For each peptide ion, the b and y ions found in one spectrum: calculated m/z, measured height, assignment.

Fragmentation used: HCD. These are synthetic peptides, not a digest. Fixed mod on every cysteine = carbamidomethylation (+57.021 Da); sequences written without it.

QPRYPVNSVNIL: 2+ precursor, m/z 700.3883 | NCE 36
132.102 (79) y1
245.186 (316) y2
359.229 (31) y3
371.206 (43) b6^2
382.220 (137) b3
428.227 (93) b7^2
471.743 (219) b8^2
521.277 (63) b9^2
545.283 (158) b4
642.336 (39) b5
741.404 (426) b6
758.441 (48) y7
855.447 (485) b7
942.479 (907) b8
1041.548 (461) b9
1155.591 (1000) b10

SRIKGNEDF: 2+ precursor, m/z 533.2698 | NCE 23
166.086 (52) y1
281.113 (59) y2
393.217 (134) b7^2
450.730 (1000) b8^2
485.319 (97) b4
656.384 (39) b6
785.426 (68) b7
822.399 (48) y7
900.453 (33) b8

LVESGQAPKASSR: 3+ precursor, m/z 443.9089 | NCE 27
175.119 (10) y1
213.160 (138) b2
262.151 (3) y2
323.188 (10) y6^2
342.202 (10) b3
349.183 (7) y3
358.706 (9) y7^2
420.220 (10) y4
422.735 (6) y8^2
429.234 (3) b4
451.246 (65) y9^2
486.256 (8) b5
494.762 (202) y10^2
559.283 (1000) y11^2
608.818 (183) y12^2
645.368 (72) y6
716.405 (24) y7

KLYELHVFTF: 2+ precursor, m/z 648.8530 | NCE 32
166.086 (280) y1
242.186 (120) b2
267.134 (536) y2
392.721 (1000) b6^2
405.250 (32) b3
414.202 (56) y3
442.255 (439) b7^2
515.790 (176) b8^2
534.292 (52) b4
566.313 (92) b9^2
647.376 (320) b5
650.330 (117) y5
763.414 (71) y6
784.435 (703) b6
883.504 (438) b7
892.456 (47) y7
1030.572 (193) b8
1055.520 (213) y8
1131.620 (37) b9
1168.604 (94) y9